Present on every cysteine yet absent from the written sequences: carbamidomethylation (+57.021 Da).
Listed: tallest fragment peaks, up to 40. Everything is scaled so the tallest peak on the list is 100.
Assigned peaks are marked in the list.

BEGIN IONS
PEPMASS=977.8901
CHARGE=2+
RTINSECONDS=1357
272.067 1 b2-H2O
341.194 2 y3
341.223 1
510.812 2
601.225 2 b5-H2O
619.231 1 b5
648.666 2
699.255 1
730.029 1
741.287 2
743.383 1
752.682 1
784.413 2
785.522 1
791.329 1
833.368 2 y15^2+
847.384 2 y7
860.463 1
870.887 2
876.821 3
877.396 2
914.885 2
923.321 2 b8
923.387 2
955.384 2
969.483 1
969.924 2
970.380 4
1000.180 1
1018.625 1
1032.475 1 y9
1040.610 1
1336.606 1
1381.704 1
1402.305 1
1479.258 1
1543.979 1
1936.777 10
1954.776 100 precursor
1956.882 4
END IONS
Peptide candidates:
1) ECSLECGSGQFQCAHGK, highly likely
PTMs: only the fixed ones
Formula: C77H119N25O29S3
Error: -5.7 ppm
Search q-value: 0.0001
Neutral mass: 1953.766 Da

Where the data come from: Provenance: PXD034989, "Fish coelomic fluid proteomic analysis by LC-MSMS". enzyme=trypsin. MS/MS acquired on timsTOF Pro.